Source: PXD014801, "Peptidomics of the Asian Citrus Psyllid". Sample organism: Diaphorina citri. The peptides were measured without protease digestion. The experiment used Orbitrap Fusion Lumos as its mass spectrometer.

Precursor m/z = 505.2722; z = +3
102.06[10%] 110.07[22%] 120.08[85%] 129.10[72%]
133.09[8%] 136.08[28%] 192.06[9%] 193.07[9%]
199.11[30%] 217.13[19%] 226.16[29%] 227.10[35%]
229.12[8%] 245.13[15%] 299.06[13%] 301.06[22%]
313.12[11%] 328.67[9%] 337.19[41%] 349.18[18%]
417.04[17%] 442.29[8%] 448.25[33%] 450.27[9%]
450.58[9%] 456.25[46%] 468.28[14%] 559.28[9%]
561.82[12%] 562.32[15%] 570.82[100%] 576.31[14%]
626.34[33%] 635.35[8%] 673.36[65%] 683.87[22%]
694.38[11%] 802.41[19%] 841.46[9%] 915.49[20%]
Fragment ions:
* 102.06 = imm E
* 120.08 = imm F
* 199.11 = internal-PE-CO
* 217.13 = a2
* 226.16 = internal-PK
* 227.10 = internal-PE
* 245.13 = b2
* 328.67 = y6-NH3^2
* 337.19 = y6^2
* 349.18 = y3
* 448.25 = y4
* 456.25 = y12^3
* 468.28 = internal-EPKI
* 559.28 = y5-NH3
* 561.82 = y10-H2O^2
* 562.32 = y10-NH3^2
* 570.82 = y10^2
* 576.31 = y5
* 626.34 = y11-H2O^2
* 635.35 = y11^2
* 673.36 = y6
* 683.87 = y12^2
* 694.38 = internal-PEPKIE
* 802.41 = y7
* 841.46 = b7
* 915.49 = y8
What it could be:
  FPEPKIEPQVSRS (very strong)
Elemental formula: C68H108N18O21
Mass error: +0.7 ppm
Bonds covered: 9 of 12
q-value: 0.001
Source protein: ATP synthase-coupling factor 6, mitochondrial (LOC103507338, A0A1S3CXW6)
Precursor neutral mass: 1512.795 Da